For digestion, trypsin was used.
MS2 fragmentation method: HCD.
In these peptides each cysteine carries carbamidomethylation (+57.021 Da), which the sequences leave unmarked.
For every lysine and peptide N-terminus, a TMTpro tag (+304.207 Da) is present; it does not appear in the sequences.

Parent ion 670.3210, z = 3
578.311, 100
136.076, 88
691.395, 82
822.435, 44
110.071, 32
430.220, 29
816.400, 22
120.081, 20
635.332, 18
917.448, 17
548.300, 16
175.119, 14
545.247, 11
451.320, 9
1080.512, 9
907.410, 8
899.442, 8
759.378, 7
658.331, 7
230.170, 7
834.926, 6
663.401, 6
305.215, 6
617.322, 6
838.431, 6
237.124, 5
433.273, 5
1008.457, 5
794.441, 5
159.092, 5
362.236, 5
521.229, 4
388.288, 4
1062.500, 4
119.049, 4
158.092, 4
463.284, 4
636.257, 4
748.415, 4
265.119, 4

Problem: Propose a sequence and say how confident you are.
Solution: GTDIM(ox)YTGTLDCWR (confidence 0.99)

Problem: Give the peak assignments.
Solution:
imm. Y: 136.08
y1-NH3: 158.09
imm. W: 159.09
y1: 175.12
internal YT-CO: 237.12
internal YT: 265.12
cleaved tag: 305.22
b1: 362.24
b2: 463.28
y3: 521.23
b3: 578.31
y4: 636.26
a4: 663.40
b4: 691.40
b5: 838.43
y7: 907.41
y8: 1008.46

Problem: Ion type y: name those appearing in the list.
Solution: y1, y3, y4, y7 and y8.

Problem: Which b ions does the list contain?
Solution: b1, b2, b3, b4 and b5.

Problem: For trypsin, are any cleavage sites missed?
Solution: No missed cleavages.